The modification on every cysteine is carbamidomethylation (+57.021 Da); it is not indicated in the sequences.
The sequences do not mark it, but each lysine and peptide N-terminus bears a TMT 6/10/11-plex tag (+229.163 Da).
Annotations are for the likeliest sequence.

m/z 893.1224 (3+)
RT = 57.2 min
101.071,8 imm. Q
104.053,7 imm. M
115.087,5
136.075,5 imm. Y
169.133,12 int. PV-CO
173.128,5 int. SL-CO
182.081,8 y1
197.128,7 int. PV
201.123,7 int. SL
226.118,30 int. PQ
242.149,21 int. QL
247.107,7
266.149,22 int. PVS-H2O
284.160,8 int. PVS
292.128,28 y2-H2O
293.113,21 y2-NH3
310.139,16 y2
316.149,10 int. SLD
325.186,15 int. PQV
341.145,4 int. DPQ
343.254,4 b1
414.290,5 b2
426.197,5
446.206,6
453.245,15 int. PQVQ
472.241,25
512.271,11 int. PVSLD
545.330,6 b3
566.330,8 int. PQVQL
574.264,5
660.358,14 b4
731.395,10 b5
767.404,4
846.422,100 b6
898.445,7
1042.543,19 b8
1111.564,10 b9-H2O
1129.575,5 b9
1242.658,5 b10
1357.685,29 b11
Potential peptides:
- LAMDADPVSLDPQVQLSGGMLQY | 99%
Calculated monoisotopic mass: 2676.3342 Da; Share of listed intensity explained: 88%; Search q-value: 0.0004; Taxon: Oceanidesulfovibrio marinus; Termini: one end was not made by the enzyme; Stretches of unproven order: P7-V8, P12-L21

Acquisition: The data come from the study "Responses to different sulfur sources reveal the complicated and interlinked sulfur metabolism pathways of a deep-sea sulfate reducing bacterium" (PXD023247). Sample source (organism): Oceanidesulfovibrio marinus. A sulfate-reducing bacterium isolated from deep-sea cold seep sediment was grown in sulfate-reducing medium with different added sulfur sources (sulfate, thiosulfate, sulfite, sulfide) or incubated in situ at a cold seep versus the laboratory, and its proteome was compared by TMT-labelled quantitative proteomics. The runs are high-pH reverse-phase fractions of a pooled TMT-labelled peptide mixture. Conditions of this sample: run type: fraction series; strain: CS1; material: cells. The protein sample was treated with trypsin for digestion. The mass spectrometer used was Q Exactive Plus, with HCD as the fragmentation method.